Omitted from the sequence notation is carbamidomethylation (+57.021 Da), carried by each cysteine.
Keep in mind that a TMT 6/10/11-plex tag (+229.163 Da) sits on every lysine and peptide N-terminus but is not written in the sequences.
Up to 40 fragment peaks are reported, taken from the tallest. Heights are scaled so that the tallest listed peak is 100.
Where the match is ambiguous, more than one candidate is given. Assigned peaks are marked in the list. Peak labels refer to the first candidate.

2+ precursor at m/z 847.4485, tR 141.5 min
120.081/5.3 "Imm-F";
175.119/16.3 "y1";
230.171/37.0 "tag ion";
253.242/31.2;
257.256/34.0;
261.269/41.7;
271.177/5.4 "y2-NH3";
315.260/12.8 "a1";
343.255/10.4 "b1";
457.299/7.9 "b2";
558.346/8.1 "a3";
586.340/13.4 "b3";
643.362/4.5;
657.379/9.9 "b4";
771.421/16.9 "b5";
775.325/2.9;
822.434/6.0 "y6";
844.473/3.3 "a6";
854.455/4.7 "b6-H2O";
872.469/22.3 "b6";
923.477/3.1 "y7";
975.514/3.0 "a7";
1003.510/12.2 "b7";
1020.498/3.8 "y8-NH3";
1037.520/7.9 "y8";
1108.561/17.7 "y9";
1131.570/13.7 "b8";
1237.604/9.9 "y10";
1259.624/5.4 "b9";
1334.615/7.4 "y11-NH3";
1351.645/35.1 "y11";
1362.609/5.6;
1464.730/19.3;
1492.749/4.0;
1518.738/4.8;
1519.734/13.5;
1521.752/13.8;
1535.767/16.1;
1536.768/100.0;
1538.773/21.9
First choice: LNEANTMQQFLR, probability 0.99
Modifications: only the fixed ones
Precursor error: +0.2 ppm
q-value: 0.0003
Precursor neutral mass: 1692.882 Da

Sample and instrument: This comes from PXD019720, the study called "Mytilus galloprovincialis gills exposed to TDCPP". The biological source of the sample is Mytilus galloprovincialis. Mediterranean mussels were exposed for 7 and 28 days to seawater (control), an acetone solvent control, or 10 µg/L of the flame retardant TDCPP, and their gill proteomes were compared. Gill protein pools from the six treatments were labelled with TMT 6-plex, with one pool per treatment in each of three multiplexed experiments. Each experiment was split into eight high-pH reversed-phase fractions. The sample: run type: fraction series; material: gills; mixed conditions: control, solvent control (acetone) and TDCPP 10 µg/L at 7 and 28 days; extract: high pH reversed-phase peptide fraction; fraction: fraction 6. The proteins had been digested by trypsin. The spectra were recorded on LTQ Orbitrap Elite.